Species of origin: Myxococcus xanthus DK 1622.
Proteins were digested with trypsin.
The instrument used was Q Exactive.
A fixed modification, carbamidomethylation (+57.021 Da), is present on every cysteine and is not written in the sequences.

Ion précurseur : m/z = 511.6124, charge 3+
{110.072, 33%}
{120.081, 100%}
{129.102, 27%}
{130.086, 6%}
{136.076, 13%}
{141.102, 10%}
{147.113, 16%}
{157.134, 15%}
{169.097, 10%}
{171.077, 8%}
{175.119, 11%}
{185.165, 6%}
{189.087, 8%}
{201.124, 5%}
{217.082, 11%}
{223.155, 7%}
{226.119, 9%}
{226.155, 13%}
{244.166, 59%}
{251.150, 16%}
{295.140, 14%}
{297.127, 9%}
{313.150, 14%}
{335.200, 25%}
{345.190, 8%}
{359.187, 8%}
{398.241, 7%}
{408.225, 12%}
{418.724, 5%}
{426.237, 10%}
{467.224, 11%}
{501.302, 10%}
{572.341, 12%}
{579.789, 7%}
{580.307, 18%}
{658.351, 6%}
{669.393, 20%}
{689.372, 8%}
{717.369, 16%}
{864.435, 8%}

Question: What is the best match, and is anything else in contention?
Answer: TDLHLHFPAGSIPK
Confidence: very high
Runners-up: none found

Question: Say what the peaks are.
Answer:
  120.081 imm. F
  244.166 y2
  110.072 imm. H
  129.102 y1-H2O
  335.200 y7++
  669.393 y7
  580.307 b5
  717.369 b6
  251.150 internal-LH
  147.113 y1
  313.150 internal-PAGS
  226.155 y2-H2O
  572.341 y6
  467.224 b4
  217.082 b2
  426.237 internal-PAGSI
  501.302 y5
  141.102 internal-PA-CO
  169.097 internal-PA
  226.119 internal-PAG
  689.372 a6
  359.187 b6++
  189.087 a2
  864.435 b7
  223.155 internal-LH-CO
  579.789 b11-H2O++
  130.086 y1-NH3
  201.124 internal-SI

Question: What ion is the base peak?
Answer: m/z 120.081 is imm. F: the immonium ion of phenylalanine.

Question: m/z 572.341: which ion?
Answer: m/z 572.341, ion y6, the last 6 residues (AGSIPK), charge 1+.

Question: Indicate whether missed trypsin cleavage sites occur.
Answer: Count: 0.

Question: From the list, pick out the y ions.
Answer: y1, y2, y5, y6 and y7.